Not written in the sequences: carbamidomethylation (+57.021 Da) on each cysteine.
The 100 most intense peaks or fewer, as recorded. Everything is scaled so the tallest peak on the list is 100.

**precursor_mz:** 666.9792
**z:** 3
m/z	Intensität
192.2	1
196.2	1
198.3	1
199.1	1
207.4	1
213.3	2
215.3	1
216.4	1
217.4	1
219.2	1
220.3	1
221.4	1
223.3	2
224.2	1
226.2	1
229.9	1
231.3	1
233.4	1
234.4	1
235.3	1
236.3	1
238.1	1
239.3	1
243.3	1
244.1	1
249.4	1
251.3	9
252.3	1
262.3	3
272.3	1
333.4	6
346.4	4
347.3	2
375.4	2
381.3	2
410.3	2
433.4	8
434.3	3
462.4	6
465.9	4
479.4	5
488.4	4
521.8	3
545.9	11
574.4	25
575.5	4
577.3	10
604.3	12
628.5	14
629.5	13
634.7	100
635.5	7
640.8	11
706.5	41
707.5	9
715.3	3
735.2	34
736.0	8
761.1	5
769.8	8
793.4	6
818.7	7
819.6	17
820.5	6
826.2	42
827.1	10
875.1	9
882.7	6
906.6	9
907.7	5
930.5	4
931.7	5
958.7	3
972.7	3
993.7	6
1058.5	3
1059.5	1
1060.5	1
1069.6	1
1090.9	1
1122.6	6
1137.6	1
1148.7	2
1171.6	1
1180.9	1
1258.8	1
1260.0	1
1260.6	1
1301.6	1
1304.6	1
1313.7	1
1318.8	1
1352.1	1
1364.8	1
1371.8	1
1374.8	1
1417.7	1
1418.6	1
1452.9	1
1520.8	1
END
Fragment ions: y7 793.4, y8 +H 930.5, y8²⁺ 465.9, y9 +Q 1058.5, y13²⁺ 735.2, y14²⁺ +S[Phospho] 818.7, y15²⁺ +L 875.1, y16²⁺ +L 931.7, b2 +HL 251.3, b5 +LS[Phospho]P 628.5, y5-NH3 488.4, y10-H2O²⁺ 577.3, y14-H3PO4²⁺ 769.8, y15-H3PO4²⁺ 826.2, y16-H3PO4²⁺ 882.7, b3-H2O 346.4, b4-H3PO4 433.4, b8-H2O²⁺ 462.4, a2 223.3, precursor-H3PO4³⁺ 634.7, b4-H3PO4 13C 434.3, y9 13C 1059.5
Assignment: HLLS[Phospho]PLSIQHQCGDSAR
P(correct): 95%
PTMs: phosphorylation on S4 | Theoretical neutral mass: 1997.9143 Da | Share of listed intensity explained: 52% | Cleavages seen: 8 of 16 | From protein: Centrosomal protein of 72 kDa (Cep72, Q9D3R3) | Position in protein: 233-249 | Protein's organism: Mus musculus | Neutral mass: 1997.916 Da

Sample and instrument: The sample material stems from Mus musculus. Recorded for this sample: material: testis; treatment: anti-ASB1 immunoprecipitation; extract: immunoprecipitate, in-gel tryptic digest. Proteins were proteolysed with trypsin. Instrument of acquisition: LTQ Orbitrap Velos. Expect fragment mass errors of up to 0.5 m/z.